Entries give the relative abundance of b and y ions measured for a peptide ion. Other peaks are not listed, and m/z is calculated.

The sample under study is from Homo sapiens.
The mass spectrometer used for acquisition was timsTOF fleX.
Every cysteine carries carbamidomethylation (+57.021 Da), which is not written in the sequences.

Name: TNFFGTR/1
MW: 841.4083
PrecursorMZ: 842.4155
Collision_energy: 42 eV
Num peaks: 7
333.19 64 y3+
363.17 100 b3+
480.26 51 y4+
510.23 69 b4+
567.26 9 b5+
668.30 44 b6+
741.37 43 y6+

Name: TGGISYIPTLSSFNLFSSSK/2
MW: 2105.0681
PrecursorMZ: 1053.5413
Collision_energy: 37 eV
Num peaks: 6
408.21 54 y4+
579.28 100 b6+
692.36 68 b7+
890.46 32 b9+
1090.58 56 b11+
1414.72 62 y13+

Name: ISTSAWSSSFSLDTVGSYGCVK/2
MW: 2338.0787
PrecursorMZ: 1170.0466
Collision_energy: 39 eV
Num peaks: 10
406.21 100 y3+
463.23 15 y4+
646.32 21 b6+
770.35 45 y7+
820.38 68 b8+
970.47 43 y9+
1054.48 13 b10+
1085.49 29 y10+
1285.61 26 y12+
1519.71 54 y14+

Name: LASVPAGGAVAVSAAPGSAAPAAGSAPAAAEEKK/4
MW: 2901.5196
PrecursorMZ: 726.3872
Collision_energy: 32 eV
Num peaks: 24
272.16 57 b3+
371.23 58 b4+
404.25 100 y3+
422.23 7 y8++
457.75 16 y9++
468.28 31 b5+
649.34 74 y14++
675.37 44 y6+
684.86 84 y15++
724.40 28 b9+
746.40 39 y7+
792.40 53 y18++
823.47 27 b10+
840.93 63 y19++
843.46 49 y8+
876.45 97 y20++
894.50 71 b11+
911.97 16 y21++
914.49 36 y9+
955.48 54 y22++
1001.53 8 y10+
1058.55 26 y11+
1222.68 27 b15+
1297.67 16 y14+

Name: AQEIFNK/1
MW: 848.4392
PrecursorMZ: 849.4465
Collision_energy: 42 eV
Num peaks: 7
329.15 100 b3+
408.22 84 y3+
521.31 55 y4+
589.30 30 b5+
650.35 80 y5+
703.34 66 b6+
778.41 78 y6+

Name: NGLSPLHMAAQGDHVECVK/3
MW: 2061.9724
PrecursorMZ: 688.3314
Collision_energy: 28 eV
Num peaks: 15
285.16 76 b3+
372.19 37 b4+
461.23 100 b9++
496.75 52 b10++
535.25 51 y4+
536.25 32 y9++
589.29 52 b12++
634.32 64 y5+
646.81 67 b13++
741.33 48 y13++
846.40 56 y15++
889.92 65 y16++
943.43 69 y8+
946.46 66 y17++
1120.56 63 b11+

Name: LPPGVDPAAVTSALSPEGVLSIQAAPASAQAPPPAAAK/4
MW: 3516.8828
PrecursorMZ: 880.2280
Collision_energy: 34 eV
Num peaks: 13
361.71 9 y8++
588.82 47 y13++
651.38 46 y7+
850.48 64 y9+
917.51 65 b10+
921.52 66 y10+
1008.55 37 y11+
1105.59 41 b12+
1115.10 100 y24++
1176.63 24 b13+
1176.64 41 y13+
1289.71 34 b14+
1376.74 63 b15+

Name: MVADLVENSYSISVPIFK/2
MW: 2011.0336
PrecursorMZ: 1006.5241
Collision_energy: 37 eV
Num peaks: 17
417.18 37 b4+
504.32 100 y4+
530.26 10 b5+
603.39 33 y5+
629.33 29 b6+
690.42 22 y6+
758.38 13 b7+
803.50 17 y7+
872.42 7 b8+
890.53 16 y8+
959.45 6 b9+
1053.60 10 y9+
1122.51 15 b10+
1140.63 3 y10+
1209.55 32 b11+
1383.72 16 y12+
1409.66 7 b13+

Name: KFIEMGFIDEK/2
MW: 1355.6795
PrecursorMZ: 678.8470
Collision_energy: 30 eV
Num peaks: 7
276.16 56 y2+
389.25 100 b3+
649.34 44 b5+
708.36 74 y6+
1081.52 19 y9+
1081.54 51 b9+
1228.59 55 y10+

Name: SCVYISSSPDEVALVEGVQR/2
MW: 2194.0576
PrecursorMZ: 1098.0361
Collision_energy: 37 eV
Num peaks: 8
459.27 68 y4+
510.20 27 b4+
588.31 100 y5+
687.38 34 y6+
710.32 27 b6+
797.35 9 b7+
871.50 45 y8+
1311.69 39 y12+

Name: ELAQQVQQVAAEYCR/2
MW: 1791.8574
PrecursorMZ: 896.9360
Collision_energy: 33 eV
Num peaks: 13
442.23 79 b4+
570.29 45 b5+
627.26 52 y4+
669.36 45 b6+
698.29 45 y5+
769.33 100 y6+
797.42 31 b7+
868.40 65 y7+
925.47 59 b8+
1095.58 44 b10+
1124.52 66 y9+
1458.72 24 b13+
1618.75 9 b14+

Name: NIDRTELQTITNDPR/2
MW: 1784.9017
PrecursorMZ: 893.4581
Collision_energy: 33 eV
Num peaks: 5
272.17 49 y2+
501.24 72 y4+
944.48 100 y8+
970.50 65 b8+
1514.74 18 b13+

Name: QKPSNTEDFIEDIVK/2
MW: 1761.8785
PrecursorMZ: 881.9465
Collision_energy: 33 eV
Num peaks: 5
359.27 100 y3+
474.29 86 y4+
656.34 57 b6+
900.41 66 b8+
1107.56 68 y9+